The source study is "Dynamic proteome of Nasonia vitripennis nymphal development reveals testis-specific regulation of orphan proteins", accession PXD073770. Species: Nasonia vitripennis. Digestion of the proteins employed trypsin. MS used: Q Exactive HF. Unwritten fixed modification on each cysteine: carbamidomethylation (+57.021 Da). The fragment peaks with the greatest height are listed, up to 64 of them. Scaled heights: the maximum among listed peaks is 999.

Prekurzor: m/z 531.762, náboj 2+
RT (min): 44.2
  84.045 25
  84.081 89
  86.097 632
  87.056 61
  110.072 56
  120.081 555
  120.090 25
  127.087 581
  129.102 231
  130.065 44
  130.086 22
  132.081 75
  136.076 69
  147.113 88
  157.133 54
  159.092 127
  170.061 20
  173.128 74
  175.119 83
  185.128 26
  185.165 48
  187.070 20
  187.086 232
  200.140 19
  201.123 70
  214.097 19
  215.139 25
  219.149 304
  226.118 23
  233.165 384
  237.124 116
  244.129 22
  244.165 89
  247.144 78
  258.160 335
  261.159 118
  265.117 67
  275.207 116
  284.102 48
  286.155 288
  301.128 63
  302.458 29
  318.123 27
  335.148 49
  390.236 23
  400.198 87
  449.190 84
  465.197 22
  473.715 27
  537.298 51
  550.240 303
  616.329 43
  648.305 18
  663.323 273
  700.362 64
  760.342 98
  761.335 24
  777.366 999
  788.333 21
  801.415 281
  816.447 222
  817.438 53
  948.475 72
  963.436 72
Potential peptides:
1) VWNLTNCR (almost certain)
Elemental formula: C45H71N15O13S | Calculated monoisotopic mass: 1061.5076 Da | Cleavages seen: 6 of 7 | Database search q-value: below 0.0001 | Source protein: Small ribosomal subunit protein RACK1 (100117752, A0A7M7QRJ8) | Protein positions: 176-183 | Precursor neutral mass: 1061.509 Da
Peak labels: imm. L/I (86.097), imm. N (87.056), imm. W (159.092), y1 (175.119), int(LT) (215.139), a2 (258.160), b2 (286.155), int(WN) (301.128), y2-NH3 (318.123), y2 (335.148), b3 (400.198), y3 (449.190), y7-NH3^2 (473.715), y4 (550.240), y5 (663.323), y6-NH3 (760.342), y6 (777.366)
Apparently also in the isolation window: LFTYFDKK, 2+, precursor 531.29. Ions: y1 (147.113), b2 (261.159), y2 (275.207), y3 (390.236), y4 (537.298), y5 (700.362), y6 (801.415), y7 (948.475)